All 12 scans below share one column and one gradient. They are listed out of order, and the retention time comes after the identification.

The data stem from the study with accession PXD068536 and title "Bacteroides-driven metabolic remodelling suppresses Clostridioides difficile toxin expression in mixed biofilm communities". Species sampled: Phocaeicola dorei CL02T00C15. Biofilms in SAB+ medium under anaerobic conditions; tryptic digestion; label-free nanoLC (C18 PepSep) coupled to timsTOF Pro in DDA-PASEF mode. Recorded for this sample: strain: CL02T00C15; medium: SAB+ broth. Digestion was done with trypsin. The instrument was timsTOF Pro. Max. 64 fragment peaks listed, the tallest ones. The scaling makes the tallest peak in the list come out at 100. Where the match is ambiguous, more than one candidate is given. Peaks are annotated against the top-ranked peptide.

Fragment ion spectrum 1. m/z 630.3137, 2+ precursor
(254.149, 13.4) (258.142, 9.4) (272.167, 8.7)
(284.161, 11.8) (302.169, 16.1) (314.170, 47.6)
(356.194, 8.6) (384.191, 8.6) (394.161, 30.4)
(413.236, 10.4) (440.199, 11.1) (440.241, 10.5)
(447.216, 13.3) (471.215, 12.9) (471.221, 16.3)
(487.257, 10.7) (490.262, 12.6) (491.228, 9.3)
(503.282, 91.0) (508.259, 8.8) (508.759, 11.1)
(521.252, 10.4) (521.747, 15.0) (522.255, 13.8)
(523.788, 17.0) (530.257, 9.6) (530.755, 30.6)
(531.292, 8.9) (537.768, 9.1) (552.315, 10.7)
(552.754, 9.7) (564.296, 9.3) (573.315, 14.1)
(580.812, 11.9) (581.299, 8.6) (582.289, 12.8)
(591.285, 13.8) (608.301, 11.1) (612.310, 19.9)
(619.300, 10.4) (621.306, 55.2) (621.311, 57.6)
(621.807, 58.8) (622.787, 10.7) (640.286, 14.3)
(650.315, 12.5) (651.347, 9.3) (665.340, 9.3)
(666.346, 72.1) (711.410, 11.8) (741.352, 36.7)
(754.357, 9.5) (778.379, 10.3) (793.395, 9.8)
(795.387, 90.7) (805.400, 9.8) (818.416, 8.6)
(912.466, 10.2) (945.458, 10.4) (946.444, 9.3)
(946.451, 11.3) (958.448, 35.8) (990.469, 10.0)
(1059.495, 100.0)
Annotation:
503.28	y(5)+
666.35	y(6)+ +Y
795.39	y(7)+ +E
958.45	y(8)+ +Y
1059.50	y(9)+ +T
530.26	y(9)++
302.17	b(3)+ +TVT
471.22	y(8)-NH3++
521.25	y(9)-H2O++
284.16	b(3)-H2O+
447.22	b(4)-H2O+
621.31	precursor-H2O++
394.16	internal-TYE
621.81	precursor-H2O++ M+1
Likeliest peptide: TVTYEYPTASK (99%)
RT (min): 29.3

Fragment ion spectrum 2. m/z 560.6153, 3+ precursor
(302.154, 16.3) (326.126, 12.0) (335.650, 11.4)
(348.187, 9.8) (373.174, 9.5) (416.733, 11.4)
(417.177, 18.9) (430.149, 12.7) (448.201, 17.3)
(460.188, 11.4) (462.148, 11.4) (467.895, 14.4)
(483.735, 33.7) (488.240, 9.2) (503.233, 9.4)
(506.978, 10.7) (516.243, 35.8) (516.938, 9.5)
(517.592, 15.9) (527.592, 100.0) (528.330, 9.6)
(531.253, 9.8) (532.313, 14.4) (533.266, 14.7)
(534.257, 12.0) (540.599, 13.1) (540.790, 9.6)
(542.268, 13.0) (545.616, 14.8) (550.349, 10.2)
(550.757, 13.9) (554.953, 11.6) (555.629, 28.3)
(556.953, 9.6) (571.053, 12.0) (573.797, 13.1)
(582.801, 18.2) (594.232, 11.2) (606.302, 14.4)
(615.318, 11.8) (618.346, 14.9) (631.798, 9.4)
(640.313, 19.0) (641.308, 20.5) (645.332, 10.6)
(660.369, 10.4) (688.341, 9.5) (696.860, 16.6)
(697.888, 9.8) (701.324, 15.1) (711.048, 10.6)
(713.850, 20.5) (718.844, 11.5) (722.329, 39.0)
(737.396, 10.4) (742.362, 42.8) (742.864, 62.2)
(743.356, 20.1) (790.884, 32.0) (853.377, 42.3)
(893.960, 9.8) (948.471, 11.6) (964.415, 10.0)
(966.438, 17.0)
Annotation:
722.33	y(6)+
853.38	y(7)+ +M
483.74	y(8)++ +L
533.27	y(9)++ +V
582.80	y(10)++ +V
640.31	y(11)++ +D
713.85	y(12)++ +F
742.36	y(13)++ +G
790.88	y(14)++ +P
527.59	y(14)+++
516.24	b(5)+
615.32	b(6)+ +V
573.80	y(10)-H2O++
631.80	y(11)-NH3++
302.15	internal-LMG
326.13	internal-MGH
417.18	internal-PGFD
742.86	y(13)++ M+1
Likeliest peptide: VPGFDVVLMGHDHTR (99%)
RT (min): 42.1

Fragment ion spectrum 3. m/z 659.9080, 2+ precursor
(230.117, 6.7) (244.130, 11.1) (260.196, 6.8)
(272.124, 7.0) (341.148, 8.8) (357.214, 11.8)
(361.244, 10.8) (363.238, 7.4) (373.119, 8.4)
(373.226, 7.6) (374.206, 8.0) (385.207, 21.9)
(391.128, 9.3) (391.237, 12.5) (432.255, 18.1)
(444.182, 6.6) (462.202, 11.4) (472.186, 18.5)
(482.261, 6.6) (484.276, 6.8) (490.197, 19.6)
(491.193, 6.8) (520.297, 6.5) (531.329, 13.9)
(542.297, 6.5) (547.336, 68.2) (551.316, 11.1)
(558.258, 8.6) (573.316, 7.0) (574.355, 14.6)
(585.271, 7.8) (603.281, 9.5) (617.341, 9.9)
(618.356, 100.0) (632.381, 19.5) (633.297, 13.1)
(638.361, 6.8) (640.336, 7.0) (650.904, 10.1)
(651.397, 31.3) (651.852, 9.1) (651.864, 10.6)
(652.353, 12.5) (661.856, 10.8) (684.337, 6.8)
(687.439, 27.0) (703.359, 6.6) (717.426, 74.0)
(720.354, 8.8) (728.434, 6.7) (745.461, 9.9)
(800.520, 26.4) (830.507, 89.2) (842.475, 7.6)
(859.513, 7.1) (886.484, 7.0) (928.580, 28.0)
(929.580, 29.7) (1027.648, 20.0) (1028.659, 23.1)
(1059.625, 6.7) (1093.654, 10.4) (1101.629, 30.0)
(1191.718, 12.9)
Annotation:
260.20	y(2)+ +LK
361.24	y(3)+ +T
574.36	y(5)+ +NV
687.44	y(6)+ +L
800.52	y(7)+ +L
928.58	y(8)+ +Q
1027.65	y(9)+ +V
391.24	b(3)+ +KYV
632.38	b(5)+ +QL
745.46	b(6)+ +L
859.51	b(7)+ +N
1059.63	b(9)+ +VT
373.23	b(3)-H2O+
374.21	b(3)-NH3+
728.43	b(6)-NH3+
842.48	b(7)-NH3+
363.24	a(3)+
650.90	precursor-H2O++
651.40	precursor-NH3++
929.58	y(8)+ M+1
1028.66	y(9)+ M+1
Likeliest peptide: KYVQLLNVTLK (99%)
RT (min): 42.6

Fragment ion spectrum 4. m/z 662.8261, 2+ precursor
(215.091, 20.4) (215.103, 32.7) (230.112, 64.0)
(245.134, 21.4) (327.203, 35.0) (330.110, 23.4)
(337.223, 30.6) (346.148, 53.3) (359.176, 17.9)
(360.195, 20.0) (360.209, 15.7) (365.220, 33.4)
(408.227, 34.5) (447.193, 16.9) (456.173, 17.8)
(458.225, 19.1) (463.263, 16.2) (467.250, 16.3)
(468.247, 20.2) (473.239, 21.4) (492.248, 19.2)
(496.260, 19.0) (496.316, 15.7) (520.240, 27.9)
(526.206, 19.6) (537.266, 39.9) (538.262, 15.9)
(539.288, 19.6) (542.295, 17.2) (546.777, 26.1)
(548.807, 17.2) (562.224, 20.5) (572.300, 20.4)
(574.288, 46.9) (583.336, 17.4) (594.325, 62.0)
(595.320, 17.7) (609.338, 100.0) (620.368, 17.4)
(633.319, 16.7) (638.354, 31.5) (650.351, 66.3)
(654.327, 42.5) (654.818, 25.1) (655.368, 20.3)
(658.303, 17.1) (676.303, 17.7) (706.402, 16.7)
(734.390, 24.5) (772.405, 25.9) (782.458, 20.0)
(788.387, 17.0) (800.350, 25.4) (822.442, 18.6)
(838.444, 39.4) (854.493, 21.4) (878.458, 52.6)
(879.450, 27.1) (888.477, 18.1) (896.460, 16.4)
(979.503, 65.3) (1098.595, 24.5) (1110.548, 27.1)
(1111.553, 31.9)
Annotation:
408.23	y(3)+ +NKF
537.27	y(4)+ +E
650.35	y(5)+ +I
878.46	y(7)+ +DI
979.50	y(8)+ +T
1110.55	y(9)+ +M
215.10	b(2)+ +DV
346.15	b(3)+ +M
447.19	b(4)+ +T
562.22	b(5)+ +D
788.39	b(7)+ +II
520.24	y(4)-NH3+
633.32	y(5)-NH3+
546.78	y(9)-H2O++
1111.55	y(9)+ M+1
Likeliest peptide: DVMTDIIENKF (99%)
RT (min): 52.5

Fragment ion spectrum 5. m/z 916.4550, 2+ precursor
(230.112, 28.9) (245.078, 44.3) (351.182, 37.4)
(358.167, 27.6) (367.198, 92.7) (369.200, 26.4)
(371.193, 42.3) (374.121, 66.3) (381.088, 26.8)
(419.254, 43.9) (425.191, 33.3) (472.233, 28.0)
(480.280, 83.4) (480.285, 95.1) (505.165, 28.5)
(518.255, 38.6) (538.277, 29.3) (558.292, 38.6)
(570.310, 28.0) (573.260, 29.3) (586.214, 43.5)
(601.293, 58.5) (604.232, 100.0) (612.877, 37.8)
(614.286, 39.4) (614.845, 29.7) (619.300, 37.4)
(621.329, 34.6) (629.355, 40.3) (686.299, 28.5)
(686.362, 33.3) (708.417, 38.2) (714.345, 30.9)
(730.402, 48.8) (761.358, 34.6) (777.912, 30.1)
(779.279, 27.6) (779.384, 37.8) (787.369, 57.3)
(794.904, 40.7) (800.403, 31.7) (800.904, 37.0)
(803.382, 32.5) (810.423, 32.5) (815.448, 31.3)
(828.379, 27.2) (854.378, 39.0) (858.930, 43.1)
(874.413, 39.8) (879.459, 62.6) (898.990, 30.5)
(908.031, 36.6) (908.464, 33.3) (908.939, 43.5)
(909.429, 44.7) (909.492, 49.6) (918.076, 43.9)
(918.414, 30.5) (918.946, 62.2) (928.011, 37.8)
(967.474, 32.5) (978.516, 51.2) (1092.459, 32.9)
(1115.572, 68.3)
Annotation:
367.20	y(3)+ +YGK
480.28	y(4)+ +L
879.46	y(8)+
978.52	y(9)+ +V
1115.57	y(10)+ +H
558.29	y(10)++
614.85	y(11)++ +L
858.93	y(15)++
245.08	b(2)+ +DE
374.12	b(3)+ +E
505.17	b(4)+ +M
604.23	b(5)+ +V
854.38	b(7)+ +LH
586.21	b(5)-H2O+
Likeliest peptide: DEEMVLHVGDQVLYGK (99%)
RT (min): 46.2

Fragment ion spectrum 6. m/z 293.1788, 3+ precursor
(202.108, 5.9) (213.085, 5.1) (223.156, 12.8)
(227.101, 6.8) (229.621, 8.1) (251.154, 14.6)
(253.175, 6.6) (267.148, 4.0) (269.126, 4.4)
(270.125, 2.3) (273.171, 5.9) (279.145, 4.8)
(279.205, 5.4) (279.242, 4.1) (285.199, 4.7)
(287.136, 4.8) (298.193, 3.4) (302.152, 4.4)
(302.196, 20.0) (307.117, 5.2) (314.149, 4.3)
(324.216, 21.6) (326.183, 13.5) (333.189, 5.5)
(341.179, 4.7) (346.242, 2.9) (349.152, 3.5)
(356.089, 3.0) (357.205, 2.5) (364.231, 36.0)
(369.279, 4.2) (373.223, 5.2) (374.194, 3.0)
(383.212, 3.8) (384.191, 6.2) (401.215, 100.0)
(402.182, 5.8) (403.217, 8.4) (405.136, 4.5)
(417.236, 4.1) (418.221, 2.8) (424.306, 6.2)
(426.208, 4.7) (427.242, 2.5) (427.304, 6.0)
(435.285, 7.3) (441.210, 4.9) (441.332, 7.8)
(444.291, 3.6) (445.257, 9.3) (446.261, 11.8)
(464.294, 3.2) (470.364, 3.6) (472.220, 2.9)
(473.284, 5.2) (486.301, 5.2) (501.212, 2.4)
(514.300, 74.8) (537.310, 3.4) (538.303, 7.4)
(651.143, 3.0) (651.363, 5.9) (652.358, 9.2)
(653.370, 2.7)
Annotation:
401.22	y(3)+ +PER
514.30	y(4)+ +I
651.36	y(5)+ +H
326.18	y(5)++
364.23	b(3)+ +LLH
287.14	y(2)-NH3+
384.19	y(3)-NH3+
227.10	internal-PE
Likeliest peptide: LLHIPER (85%)
RT (min): 30.6

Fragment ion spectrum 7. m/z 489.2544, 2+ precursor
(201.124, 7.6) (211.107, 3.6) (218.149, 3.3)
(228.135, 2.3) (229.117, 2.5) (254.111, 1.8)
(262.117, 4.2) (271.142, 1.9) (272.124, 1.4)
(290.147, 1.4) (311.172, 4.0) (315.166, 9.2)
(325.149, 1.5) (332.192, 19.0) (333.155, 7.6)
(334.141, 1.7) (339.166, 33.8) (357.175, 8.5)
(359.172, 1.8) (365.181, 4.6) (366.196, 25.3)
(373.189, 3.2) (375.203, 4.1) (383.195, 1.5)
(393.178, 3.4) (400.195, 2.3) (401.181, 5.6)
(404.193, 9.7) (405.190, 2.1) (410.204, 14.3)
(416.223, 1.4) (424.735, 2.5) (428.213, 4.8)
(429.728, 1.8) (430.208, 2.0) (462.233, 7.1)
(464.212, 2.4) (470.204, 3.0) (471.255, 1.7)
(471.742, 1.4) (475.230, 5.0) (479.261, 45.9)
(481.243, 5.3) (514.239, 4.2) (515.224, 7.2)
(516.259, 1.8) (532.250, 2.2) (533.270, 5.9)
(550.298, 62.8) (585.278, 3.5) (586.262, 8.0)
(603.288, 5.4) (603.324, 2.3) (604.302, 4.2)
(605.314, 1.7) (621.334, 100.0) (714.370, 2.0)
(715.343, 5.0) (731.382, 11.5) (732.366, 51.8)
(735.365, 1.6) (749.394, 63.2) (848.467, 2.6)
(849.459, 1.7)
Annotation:
218.15	y(2)+ +AK
332.19	y(3)+ +N
479.26	y(4)+ +F
550.30	y(5)+ +A
621.33	y(6)+ +A
311.17	y(6)++
749.39	y(7)+ +Q
375.20	y(7)++
848.47	y(8)+ +V
424.74	y(8)++
229.12	b(2)+ +EV
357.18	b(3)+ +Q
428.21	b(4)+ +A
315.17	y(3)-NH3+
462.23	y(4)-NH3+
533.27	y(5)-NH3+
604.30	y(6)-NH3+
732.37	y(7)-NH3+
416.22	y(8)-NH3++
211.11	b(2)-H2O+
339.17	b(3)-H2O+
410.20	b(4)-H2O+
481.24	b(5)-H2O+
201.12	a(2)+
228.14	internal-VQ
262.12	internal-FN
271.14	internal-QAA
290.15	internal-AAF
333.16	internal-AFN
404.19	internal-AAFN
Likeliest peptide: EVQAAFNAK (99%)
RT (min): 25.5

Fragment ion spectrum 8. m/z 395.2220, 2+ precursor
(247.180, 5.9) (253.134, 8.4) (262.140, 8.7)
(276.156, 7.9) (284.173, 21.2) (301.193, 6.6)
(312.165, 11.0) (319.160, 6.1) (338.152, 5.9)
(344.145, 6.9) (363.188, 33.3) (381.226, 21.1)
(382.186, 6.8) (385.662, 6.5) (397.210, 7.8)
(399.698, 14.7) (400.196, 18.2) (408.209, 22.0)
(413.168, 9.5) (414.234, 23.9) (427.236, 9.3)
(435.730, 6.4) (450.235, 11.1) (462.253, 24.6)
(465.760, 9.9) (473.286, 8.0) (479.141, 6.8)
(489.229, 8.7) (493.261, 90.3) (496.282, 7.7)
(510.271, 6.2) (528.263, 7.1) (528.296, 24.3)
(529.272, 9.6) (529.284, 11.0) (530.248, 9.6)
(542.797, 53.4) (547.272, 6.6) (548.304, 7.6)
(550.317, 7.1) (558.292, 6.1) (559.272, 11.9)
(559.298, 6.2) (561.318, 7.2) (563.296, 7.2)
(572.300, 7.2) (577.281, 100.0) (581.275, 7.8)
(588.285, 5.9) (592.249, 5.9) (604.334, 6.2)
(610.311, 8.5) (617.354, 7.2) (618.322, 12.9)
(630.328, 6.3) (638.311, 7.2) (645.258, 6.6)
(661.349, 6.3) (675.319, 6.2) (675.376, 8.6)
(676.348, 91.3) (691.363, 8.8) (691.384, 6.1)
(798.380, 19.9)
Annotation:
262.14	y(2)+ +DK
363.19	y(3)+ +T
462.25	y(4)+ +V
577.28	y(5)+ +D
676.35	y(6)+ +V
528.30	b(5)+
559.27	y(5)-H2O+
Likeliest peptide: IVDVTDK (98%)
RT (min): 22.5

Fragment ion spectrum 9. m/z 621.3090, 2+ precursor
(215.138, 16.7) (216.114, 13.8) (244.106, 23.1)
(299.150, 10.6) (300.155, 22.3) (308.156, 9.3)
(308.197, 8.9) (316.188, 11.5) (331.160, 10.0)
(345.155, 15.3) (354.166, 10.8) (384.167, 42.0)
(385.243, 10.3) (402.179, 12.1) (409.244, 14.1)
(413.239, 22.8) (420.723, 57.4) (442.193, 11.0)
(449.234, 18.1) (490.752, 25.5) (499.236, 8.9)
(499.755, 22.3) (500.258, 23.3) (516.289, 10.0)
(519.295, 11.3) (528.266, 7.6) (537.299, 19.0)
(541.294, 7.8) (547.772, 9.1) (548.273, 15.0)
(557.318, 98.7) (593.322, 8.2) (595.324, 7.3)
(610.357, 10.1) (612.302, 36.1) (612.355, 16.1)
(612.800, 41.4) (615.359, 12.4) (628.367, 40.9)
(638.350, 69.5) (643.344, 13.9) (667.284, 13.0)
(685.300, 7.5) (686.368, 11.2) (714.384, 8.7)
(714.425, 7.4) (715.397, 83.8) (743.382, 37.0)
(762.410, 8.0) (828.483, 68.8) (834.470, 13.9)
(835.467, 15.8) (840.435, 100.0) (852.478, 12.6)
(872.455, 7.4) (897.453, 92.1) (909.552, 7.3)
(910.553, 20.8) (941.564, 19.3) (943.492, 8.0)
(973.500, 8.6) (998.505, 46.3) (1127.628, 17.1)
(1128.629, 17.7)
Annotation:
557.32	y(4)+
686.37	y(5)+ +E
743.38	y(6)+ +G
840.44	y(7)+ +P
420.72	y(7)++
897.45	y(8)+ +G
449.23	y(8)++
998.51	y(9)+ +T
499.76	y(9)++
244.11	b(2)+ +GW
345.16	b(3)+ +T
402.18	b(4)+ +G
499.24	b(5)+ +P
685.30	b(7)+ +GE
490.75	y(9)-H2O++
384.17	b(4)-H2O+
667.28	b(7)-H2O+
216.11	a(2)+
612.30	precursor-H2O++
612.80	precursor-NH3++
500.26	y(9)++ M+1
Likeliest peptide: GWTGPGEPWVR (99%)
Further peaks fit a co-eluting peptide: IGELISPAEIAK/2 at m/z 620.86, with b(3)+ 300.16, b(4)+ 413.24, y(6)+ 628.37, y(7)+ 715.40, y(8)+ 828.48, y(9)+ 941.56, y(11)+ 1127.63
RT (min): 43.3

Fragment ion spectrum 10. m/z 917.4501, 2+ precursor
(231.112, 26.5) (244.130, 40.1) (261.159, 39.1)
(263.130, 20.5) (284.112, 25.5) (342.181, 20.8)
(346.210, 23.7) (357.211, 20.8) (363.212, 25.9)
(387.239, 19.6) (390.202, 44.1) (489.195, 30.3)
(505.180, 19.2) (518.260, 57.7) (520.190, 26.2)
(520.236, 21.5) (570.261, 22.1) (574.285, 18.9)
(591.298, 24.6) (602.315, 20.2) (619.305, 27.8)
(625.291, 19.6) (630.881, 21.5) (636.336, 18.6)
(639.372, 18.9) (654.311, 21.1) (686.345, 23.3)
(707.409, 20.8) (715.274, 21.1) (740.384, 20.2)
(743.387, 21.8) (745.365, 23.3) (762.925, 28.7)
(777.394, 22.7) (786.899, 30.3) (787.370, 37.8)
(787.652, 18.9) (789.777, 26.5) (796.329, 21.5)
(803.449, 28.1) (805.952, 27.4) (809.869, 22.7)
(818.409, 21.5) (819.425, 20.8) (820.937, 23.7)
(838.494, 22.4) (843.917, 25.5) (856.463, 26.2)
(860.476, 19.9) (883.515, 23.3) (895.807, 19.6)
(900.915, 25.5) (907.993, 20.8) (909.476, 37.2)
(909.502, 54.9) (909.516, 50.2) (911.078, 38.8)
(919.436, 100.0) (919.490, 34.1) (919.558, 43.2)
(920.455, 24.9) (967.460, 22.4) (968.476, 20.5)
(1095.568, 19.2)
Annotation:
967.46	y(8)+
787.37	y(13)++
843.92	y(14)++ +L
261.16	b(2)+ +FL
390.20	b(3)+ +E
518.26	b(4)+ +Q
619.31	b(5)+ +T
968.48	b(8)+ +TFT
Likeliest peptide: FLEQTTFTSQEDFIK (98%)
RT (min): 46.3

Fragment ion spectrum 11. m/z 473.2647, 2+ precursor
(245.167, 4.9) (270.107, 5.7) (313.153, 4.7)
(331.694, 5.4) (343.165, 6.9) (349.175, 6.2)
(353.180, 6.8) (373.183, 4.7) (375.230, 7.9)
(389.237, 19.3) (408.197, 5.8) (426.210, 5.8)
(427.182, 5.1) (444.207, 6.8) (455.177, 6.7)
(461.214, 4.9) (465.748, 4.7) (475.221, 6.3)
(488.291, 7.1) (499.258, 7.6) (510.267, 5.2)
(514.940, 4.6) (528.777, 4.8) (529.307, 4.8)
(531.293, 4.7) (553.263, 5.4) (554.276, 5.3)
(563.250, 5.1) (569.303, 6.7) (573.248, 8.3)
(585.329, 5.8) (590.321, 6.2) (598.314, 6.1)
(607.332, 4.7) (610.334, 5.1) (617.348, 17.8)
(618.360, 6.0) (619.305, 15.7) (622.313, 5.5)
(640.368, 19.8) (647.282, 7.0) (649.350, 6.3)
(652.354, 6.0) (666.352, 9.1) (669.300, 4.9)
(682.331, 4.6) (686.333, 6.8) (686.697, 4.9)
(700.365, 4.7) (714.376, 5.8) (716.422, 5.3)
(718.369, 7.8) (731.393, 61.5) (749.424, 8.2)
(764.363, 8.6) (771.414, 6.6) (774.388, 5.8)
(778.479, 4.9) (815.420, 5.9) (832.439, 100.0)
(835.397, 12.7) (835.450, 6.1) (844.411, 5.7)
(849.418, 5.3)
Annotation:
389.24	y(3)+ +ELK
617.35	y(5)+ +DI
731.39	y(6)+ +N
832.44	y(7)+ +T
444.21	b(4)+
686.33	b(6)+ +IE
427.18	b(4)-NH3+
669.30	b(6)-NH3+
Likeliest peptide: ITNDIELK (99%)
RT (min): 30.5

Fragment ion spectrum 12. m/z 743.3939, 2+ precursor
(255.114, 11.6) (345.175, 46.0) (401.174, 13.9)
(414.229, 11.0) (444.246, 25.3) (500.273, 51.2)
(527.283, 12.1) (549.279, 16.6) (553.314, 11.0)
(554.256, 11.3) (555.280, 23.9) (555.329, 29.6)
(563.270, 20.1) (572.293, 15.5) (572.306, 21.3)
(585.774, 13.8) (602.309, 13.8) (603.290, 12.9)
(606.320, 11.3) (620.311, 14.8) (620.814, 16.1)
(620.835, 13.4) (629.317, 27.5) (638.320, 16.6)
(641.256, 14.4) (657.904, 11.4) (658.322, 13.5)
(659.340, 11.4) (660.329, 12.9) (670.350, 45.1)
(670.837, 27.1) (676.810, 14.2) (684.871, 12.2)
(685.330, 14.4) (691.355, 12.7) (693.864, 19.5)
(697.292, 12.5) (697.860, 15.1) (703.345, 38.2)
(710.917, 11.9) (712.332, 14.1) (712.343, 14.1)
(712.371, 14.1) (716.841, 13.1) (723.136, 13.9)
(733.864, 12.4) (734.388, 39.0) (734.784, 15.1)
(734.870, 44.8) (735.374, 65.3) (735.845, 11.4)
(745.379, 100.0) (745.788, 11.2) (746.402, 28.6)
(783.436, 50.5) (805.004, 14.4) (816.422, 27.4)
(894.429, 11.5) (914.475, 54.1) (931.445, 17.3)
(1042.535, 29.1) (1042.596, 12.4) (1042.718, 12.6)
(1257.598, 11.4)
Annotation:
555.33	y(5)+
670.35	y(6)+ +D
783.44	y(7)+ +L
914.48	y(8)+ +M
1042.54	y(9)+ +Q
345.18	b(3)+ +TKD
444.25	b(4)+ +V
572.31	b(5)+ +Q
703.35	b(6)+ +M
816.42	b(7)+ +L
931.45	b(8)+ +D
563.27	b(10)++ +GH
620.31	y(11)-NH3++
555.28	b(5)-NH3+
685.33	b(6)-H2O+
734.39	precursor-H2O++
734.87	precursor-NH3++
620.81	y(11)-NH3++ M+1
735.37	precursor-NH3++ M+1
Likeliest peptide: TKDVQMLDGHITK (99%)
RT (min): 27.6